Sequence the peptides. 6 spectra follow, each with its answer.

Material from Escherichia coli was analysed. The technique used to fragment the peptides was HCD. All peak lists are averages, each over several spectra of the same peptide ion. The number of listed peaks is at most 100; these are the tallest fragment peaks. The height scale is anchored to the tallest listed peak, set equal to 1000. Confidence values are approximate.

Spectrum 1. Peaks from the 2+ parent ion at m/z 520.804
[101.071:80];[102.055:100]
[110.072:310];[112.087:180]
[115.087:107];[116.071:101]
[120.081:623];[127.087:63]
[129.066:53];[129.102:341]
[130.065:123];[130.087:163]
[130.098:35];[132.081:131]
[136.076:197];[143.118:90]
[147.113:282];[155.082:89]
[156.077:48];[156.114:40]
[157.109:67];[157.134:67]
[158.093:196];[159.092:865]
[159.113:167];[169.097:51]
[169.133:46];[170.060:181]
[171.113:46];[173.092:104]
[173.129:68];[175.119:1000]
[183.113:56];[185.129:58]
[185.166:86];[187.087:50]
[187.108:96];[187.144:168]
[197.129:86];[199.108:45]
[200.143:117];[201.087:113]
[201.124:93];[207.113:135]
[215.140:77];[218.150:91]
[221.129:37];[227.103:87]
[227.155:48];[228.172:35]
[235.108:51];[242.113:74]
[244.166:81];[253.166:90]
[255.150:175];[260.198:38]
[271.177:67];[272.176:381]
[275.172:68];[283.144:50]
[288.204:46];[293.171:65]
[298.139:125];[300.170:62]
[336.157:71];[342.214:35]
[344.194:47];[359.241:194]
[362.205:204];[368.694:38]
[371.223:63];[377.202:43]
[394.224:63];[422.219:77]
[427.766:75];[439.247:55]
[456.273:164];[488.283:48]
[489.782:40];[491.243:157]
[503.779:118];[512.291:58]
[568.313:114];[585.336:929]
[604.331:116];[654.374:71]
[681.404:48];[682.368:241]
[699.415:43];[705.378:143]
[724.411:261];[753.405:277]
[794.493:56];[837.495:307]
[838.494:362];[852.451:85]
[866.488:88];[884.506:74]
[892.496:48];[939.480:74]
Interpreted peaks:
102.055: Imm-E
112.087: Imm-R-NH3
157.109: y1-H2O
157.134: int(AL-CO)
158.093: y1-NH3
159.092: Imm-W
173.092: int(EA-CO)
175.119: y1
185.129: int(AL)
199.108: int(PE-CO)
201.087: int(EA)
227.103: int(PE)
271.177: y2-NH3
272.176: a2
288.204: y2
293.171: y5++
298.139: int(PEA)
300.170: b2
342.214: y3-NH3
359.241: y3
368.694: b6-NH3++
371.223: y6++
427.766: y7++
439.247: b3-NH3
456.273: b3
488.283: y4
512.291: parent-NH3++
568.313: y5-NH3
585.336: y5
654.374: a5
682.368: b5
724.411: y6-NH3
753.405: b6
837.495: y7-NH3
838.494: a7
866.488: b7
Call: WLRPEALR, 0.99

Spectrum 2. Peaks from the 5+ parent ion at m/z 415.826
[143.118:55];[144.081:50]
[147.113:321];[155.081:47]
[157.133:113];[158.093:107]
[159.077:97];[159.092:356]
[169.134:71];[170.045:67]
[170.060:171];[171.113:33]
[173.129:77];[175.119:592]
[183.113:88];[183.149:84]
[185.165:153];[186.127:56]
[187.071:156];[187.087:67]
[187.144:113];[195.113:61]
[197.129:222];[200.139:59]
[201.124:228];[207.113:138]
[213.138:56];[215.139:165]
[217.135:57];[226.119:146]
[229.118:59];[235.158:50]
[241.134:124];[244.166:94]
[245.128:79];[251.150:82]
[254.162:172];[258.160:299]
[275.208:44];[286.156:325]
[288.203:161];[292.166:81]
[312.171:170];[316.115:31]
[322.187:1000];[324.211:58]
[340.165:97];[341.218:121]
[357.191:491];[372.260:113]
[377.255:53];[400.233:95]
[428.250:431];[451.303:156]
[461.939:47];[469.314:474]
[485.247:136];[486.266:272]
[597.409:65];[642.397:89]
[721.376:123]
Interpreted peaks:
147.113: y1
159.092: Imm-W
235.158: y4++
258.160: a2
275.208: y2
286.156: b2
316.115: int(GEE)
357.191: b3
372.260: y3
377.255: y7++
451.303: y4-H2O
469.314: y4
597.409: y5
Call: WVAMGEEYKLDGVKPPKK, 0.90

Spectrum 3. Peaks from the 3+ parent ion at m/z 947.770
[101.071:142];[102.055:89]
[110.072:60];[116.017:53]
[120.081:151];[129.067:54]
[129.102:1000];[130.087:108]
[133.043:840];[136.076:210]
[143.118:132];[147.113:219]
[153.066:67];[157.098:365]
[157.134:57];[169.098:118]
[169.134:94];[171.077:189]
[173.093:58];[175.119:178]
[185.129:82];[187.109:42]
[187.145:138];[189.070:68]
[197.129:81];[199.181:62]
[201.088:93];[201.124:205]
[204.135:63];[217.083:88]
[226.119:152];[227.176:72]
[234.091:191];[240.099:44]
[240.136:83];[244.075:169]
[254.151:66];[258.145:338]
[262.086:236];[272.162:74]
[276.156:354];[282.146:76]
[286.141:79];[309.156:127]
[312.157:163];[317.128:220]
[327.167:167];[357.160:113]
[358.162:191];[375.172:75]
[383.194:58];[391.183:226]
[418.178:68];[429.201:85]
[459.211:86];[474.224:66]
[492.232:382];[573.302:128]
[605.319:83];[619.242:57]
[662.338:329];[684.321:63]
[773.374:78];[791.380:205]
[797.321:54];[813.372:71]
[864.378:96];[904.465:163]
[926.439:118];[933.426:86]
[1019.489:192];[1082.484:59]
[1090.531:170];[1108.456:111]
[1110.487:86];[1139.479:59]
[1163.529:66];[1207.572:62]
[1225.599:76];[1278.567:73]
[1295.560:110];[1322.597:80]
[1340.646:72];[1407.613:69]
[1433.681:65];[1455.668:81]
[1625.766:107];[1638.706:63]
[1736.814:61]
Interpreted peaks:
101.071: Imm-Q
102.055: Imm-E
129.102: a2
130.087: y1-NH3
133.043: Imm-C(cam)
147.113: y1
157.098: b2
157.134: int(LA-CO)
173.093: int(AE-CO)
185.129: int(LA)
201.088: int(AE)
217.083: int(TD)
234.091: int(C(cam)T-CO)
244.075: int(C(cam)T-H2O)
254.151: int(GLT-H2O)
258.145: y2-H2O
262.086: int(C(cam)T)
272.162: int(GLT)
276.156: y2
286.141: int(GID)
317.128: b3
357.160: int(C(cam)TL-H2O)
358.162: int(DIE)
375.172: int(C(cam)TL)
391.183: y3
418.178: b4
429.201: int(ADIE)
459.211: int(LTDE)
474.224: y4-H2O
492.232: y4
605.319: y5
662.338: y6
773.374: y7-H2O
791.380: y7
797.321: b7
904.465: y8
1019.489: y9
1082.484: a10
1090.531: y10
1110.487: b10
1295.560: b12
1433.681: y13
1638.706: b15
Call: GVC(cam)TLEDLAEQGIDDLADIEGLTDEK with a sodium ion in place of a proton (+21.982 Da) (unlocalised), 0.99

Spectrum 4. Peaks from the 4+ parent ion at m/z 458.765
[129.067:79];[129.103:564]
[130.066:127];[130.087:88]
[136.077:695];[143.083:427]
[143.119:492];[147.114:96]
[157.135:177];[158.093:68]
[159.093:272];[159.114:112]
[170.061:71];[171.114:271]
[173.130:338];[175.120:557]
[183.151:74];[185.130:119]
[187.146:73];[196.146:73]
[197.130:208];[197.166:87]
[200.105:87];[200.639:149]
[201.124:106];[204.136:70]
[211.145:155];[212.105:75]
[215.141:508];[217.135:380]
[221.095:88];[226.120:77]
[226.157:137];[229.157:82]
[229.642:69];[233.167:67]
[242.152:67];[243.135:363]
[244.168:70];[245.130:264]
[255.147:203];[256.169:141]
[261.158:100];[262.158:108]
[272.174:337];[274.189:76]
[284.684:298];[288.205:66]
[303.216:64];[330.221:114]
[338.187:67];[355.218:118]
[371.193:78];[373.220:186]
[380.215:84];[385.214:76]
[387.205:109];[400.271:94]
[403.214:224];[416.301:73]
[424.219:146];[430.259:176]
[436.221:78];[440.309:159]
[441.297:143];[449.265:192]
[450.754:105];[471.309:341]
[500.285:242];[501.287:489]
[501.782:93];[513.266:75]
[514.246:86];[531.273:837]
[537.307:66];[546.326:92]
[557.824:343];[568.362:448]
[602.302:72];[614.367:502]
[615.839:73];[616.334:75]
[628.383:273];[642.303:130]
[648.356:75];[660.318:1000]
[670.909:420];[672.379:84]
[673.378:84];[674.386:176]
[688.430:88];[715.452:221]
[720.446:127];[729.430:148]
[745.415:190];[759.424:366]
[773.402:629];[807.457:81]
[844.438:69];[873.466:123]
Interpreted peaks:
136.077: Imm-Y
158.093: y1-NH3
175.120: y1
221.095: b2
288.205: y2
416.301: y3
501.287: y8++
501.782: y8++ isotope
557.824: y9++
614.367: y10++
670.909: y11++
674.386: y5
720.446: y12++
Call: YGATVILLGRNEEKLR, 0.99

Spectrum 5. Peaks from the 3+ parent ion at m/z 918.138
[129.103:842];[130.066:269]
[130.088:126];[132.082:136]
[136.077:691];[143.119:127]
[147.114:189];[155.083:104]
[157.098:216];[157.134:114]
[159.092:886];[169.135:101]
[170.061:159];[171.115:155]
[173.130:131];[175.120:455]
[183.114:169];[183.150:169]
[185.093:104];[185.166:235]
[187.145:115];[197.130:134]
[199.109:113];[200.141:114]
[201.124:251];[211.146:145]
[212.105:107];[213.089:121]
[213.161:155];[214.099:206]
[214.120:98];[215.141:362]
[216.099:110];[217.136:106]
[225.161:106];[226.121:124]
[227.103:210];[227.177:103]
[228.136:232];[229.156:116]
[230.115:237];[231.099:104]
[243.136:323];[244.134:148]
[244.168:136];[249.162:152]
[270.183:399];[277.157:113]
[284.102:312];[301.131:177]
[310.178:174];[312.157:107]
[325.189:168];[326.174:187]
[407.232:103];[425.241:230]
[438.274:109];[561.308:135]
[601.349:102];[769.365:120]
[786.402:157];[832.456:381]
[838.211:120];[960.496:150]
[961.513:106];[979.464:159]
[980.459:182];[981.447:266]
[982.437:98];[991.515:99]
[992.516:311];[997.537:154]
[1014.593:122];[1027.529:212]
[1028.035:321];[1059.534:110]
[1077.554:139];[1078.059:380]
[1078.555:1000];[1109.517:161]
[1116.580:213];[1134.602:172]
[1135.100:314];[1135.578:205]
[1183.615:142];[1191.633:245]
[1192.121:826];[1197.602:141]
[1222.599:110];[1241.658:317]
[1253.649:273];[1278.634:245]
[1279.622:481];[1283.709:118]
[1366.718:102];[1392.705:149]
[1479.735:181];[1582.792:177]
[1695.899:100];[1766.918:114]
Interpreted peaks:
129.103: y1-H2O
130.088: y1-NH3
136.077: Imm-Y
147.114: y1
159.092: Imm-W
284.102: b2-NH3
301.131: b2
310.178: y2
960.496: y7
961.513: y7 isotope
1059.534: y8
1116.580: y9
1253.649: y10
1366.718: y11
1582.792: y13
1695.899: y14
1766.918: y15
Call: WNTESAALLALSEIHGVSYWTLYK, 0.99

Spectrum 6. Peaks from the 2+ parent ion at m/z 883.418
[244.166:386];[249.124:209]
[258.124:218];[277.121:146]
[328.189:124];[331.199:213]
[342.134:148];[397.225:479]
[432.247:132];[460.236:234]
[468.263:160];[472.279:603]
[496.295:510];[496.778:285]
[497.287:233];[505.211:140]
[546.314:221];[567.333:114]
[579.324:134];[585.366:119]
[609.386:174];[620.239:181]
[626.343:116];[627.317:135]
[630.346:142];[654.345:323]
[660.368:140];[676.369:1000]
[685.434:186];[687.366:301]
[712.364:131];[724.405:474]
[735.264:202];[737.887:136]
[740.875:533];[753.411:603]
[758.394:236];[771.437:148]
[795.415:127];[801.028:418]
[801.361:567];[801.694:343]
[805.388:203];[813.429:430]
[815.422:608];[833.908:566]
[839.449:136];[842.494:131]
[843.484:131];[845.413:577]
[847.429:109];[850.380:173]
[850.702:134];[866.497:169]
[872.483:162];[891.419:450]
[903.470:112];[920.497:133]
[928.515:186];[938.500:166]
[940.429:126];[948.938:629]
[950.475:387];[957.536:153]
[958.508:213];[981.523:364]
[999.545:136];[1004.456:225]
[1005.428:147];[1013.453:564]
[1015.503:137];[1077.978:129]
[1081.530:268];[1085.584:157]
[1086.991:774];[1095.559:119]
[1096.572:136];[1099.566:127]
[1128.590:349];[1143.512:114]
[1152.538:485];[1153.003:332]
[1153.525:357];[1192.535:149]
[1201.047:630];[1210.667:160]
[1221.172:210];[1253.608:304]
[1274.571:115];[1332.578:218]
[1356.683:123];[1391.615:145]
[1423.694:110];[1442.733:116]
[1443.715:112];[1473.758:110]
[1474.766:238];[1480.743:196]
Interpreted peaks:
258.124: b2
468.263: b4
620.239: y5-H2O
626.343: a5
654.345: b5
753.411: b6
866.497: b7
981.523: b8
1128.590: b9
1356.683: b11
Call: WAPLWVIDFPMFED, 0.90